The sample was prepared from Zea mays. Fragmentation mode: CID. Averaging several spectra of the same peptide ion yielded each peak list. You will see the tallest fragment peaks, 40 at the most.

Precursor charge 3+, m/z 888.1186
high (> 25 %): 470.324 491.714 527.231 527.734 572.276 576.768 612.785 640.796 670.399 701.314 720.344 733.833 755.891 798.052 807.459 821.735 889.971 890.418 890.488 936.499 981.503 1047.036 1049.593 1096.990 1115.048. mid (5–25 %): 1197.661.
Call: TVAYHESGHAVAGWFLEHAEPLLK [0.99]
PTMs: none
Chemical formula: C124H180N32O34
Monoisotopic mass: 2661.3340 Da
Share of listed intensity explained: 55%
Bond coverage: 12 of 23
Residues the ladder does not order: T1-H5, S7-H9, A12-G13, A19-E20, P21-K24
Fragment matches:
470.32,y4
491.71,b9++
527.23,b10++
572.28,b5
576.77,b11++
640.80,b13++
670.40,y6
701.31,b6
733.83,b14++
755.89,y13++
807.46,y7
936.50,y8
981.50,y18++
1049.59,y9
1096.99,b20++